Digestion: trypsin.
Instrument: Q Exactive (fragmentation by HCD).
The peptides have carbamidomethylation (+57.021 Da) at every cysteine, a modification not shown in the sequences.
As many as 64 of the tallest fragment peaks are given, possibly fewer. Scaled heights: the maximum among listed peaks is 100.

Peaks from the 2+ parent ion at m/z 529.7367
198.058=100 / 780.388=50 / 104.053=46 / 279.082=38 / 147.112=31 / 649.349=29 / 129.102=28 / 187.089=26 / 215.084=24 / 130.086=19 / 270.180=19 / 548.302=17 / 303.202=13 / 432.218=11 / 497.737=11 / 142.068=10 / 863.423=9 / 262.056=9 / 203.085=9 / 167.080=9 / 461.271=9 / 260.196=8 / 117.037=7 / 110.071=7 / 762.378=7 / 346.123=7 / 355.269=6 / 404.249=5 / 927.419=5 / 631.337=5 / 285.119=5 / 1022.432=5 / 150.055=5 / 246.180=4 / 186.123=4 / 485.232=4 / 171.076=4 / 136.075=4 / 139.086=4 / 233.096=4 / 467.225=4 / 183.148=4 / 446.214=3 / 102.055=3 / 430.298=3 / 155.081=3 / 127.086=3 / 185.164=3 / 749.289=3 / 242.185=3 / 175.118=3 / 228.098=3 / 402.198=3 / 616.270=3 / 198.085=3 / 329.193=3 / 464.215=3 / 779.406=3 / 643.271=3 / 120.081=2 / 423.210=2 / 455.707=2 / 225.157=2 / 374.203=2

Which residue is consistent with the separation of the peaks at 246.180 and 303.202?
Spacing 57.022 -> glycine (G), residue mass 57.021.

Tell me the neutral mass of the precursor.
Taking the proton mass 1.00728 off the m/z and then multiplying by 2 gives 1057.459 Da.

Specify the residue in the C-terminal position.
K (lysine).

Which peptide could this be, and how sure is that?
MM[Oxidation]MTSGTGVK [0.99]

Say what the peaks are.
104.053 -> Imm-M; 129.102 -> y1-18; 130.086 -> y1-17; 147.112 -> y1; 215.084 -> b2-64; 233.096 -> int. MT; 246.180 -> y2; 279.082 -> b2; 303.202 -> y3; 346.123 -> b3-64; 404.249 -> y4; 432.218 -> y9-64^2; 455.707 -> y9-17^2; 461.271 -> y5; 464.215 -> y9^2; 497.737 -> parent-64^2; 548.302 -> y6; 631.337 -> y7-18; 649.349 -> y7; 749.289 -> b8-64; 762.378 -> y8-18; 780.388 -> y8; 863.423 -> y9-64; 927.419 -> y9

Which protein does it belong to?
ADP/ATP translocase (DASC09_022960, A0AAV5QJW1, Saccharomycopsis crataegensis), residues 238 to 247.